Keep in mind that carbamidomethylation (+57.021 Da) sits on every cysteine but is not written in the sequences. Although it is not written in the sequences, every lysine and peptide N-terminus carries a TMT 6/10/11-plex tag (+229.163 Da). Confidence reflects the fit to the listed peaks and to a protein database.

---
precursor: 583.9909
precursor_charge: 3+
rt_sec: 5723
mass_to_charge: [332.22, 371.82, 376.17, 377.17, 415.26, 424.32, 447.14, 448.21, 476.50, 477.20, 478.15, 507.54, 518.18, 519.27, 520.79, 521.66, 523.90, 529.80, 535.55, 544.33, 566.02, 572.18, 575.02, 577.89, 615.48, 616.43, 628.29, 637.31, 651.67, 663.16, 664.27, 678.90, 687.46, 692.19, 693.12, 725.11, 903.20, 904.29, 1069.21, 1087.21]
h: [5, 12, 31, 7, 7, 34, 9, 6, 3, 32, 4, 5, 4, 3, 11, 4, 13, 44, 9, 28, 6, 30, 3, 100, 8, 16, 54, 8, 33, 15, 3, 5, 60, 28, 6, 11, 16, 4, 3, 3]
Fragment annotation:
- y3 2+, 332.22
- y1, 376.17
- y1 M+1, 377.17
- y5-H2O 2+, 415.26
- y5 2+, 424.32
- y2, 477.20
- y2 M+1, 478.15
- y7-H2O 2+, 520.79
- y7 2+, 529.80
- b8-H2O 2+ or b8-NH3 2+, 535.55
- b8 2+, 544.33
- prec-H2O 3+, 577.89
- b9-H2O 2+, 628.29
- b9 2+, 637.31
- y3, 663.16
- b10-H2O 2+, 678.90
- b10 2+, 687.46
- b4, 692.19
- b4 M+1, 693.12
- b6, 903.20
- b6 M+1, 904.29
- b8, 1087.21
Sequence: DYALPNPSWTK
Reliability: firm
Chemical formula: C76[13C]8H126N16[15N]2O22 | Mass error: +0.3 ppm | Explained intensity: 75% | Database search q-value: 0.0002 | Observed mass: 1748.951 Da

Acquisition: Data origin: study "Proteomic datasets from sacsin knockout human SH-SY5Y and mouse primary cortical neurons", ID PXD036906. In terms of species, the sample is from Mus musculus. Enzyme: trypsin. Method used for fragmentation: CID. Low-resolution MS/MS; allow 0.5 m/z on fragment masses.